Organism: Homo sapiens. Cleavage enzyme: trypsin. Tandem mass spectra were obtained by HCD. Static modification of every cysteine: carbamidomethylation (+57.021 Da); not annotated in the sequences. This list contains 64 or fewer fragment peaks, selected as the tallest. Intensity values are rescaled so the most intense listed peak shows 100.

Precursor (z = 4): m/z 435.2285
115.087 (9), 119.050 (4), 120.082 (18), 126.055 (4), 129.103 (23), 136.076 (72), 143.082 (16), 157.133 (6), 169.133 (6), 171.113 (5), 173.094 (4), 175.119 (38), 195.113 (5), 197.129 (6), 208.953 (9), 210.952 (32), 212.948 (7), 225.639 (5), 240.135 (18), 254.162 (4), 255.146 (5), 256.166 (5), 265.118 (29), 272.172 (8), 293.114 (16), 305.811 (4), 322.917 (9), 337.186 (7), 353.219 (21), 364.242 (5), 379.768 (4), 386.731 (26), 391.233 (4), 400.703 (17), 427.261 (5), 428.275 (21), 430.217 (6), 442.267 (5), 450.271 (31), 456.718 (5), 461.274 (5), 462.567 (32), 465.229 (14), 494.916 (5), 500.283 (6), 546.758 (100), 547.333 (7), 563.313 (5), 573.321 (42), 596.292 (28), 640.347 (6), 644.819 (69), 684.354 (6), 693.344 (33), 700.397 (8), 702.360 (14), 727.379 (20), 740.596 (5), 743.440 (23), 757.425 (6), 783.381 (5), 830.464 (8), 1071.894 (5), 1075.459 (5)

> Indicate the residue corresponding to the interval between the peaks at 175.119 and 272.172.
The gap comes to 97.053. The residue that fits is proline (P), residue mass 97.053.

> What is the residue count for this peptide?
15 residues.

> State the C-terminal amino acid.
R, arginine.

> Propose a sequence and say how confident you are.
{"AAIPPPVYEEQDRPR": 0.99}

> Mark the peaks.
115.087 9 a2
119.050 4 unassigned
120.082 18 unassigned
126.055 4 unassigned
129.103 23 unassigned
136.076 72 immonium Y
143.082 16 b2
157.133 6 unassigned
169.133 6 int(PV-CO)
171.113 5 unassigned
173.094 4 unassigned
175.119 38 y1
195.113 5 int(PP)
197.129 6 int(PV)
208.953 9 unassigned
210.952 32 unassigned
212.948 7 unassigned
225.639 5 unassigned
240.135 18 unassigned
254.162 4 y2-H2O
255.146 5 y2-NH3
256.166 5 b3
265.118 29 int(YE-CO)
272.172 8 y2
293.114 16 int(YE)
305.811 4 unassigned
322.917 9 unassigned
337.186 7 unassigned
353.219 21 b4
364.242 5 unassigned
379.768 4 unassigned
386.731 26 unassigned
391.233 4 int(PPPV)
400.703 17 y6 2+
427.261 5 unassigned
428.275 21 y3
430.217 6 y10 3+
442.267 5 unassigned
450.271 31 b5
456.718 5 y7-NH3 2+
461.274 5 unassigned
462.567 32 y11 3+
465.229 14 y7 2+
494.916 5 y12 3+
500.283 6 unassigned
546.758 100 y8 2+
547.333 7 unassigned
563.313 5 unassigned
573.321 42 unassigned
596.292 28 y9 2+
640.347 6 unassigned
644.819 69 y10 2+
684.354 6 unassigned
693.344 33 y11 2+
700.397 8 unassigned
702.360 14 unassigned
727.379 20 unassigned
740.596 5 unassigned
743.440 23 unassigned
757.425 6 unassigned
783.381 5 y6-NH3
830.464 8 unassigned
1071.894 5 unassigned
1075.459 5 unassigned

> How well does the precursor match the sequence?
From the calculated m/z, 435.2284, an error of +0.2 ppm follows.